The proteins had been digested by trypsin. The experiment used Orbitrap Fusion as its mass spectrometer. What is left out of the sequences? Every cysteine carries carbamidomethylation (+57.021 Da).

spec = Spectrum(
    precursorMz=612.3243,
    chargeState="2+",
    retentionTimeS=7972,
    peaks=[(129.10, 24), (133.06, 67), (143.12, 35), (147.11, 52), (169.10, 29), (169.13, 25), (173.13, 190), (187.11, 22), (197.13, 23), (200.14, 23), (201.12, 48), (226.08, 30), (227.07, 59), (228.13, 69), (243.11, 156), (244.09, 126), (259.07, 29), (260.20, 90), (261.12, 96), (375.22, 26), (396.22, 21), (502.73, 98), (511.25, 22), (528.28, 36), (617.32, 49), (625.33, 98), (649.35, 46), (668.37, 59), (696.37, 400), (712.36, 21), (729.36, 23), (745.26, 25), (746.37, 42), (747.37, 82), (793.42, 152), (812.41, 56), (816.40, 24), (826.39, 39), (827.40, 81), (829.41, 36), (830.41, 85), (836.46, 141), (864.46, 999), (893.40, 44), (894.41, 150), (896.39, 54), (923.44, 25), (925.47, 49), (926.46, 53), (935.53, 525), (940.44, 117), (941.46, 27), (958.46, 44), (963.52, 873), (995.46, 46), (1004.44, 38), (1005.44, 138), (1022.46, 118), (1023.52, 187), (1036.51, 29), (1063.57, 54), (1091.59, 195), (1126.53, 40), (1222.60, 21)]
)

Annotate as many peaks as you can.
b8 (864.46); b9 (963.52); a9 (935.53); b6 (696.37); b10 (1091.59); y2-H2O (243.11); b7 (793.42); a8 (836.46); y2-NH3 (244.09); b5 (625.33); y2 (261.12); int. VQ (228.13); y1 (133.06); a6 (668.37); y5 (528.28); int. AP (169.10); int. VQ-CO (200.14); y5-NH3 (511.25); int. PAVQ (396.22)

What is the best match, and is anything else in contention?
RPIEEAPAVQN - firm, 99%

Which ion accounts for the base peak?
The identity of the m/z 864.46 peak is b8: the first 8 residues (RPIEEAPA), charge 1+.

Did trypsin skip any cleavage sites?
None.

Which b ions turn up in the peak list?
b5, b6, b7, b8, b9 and b10.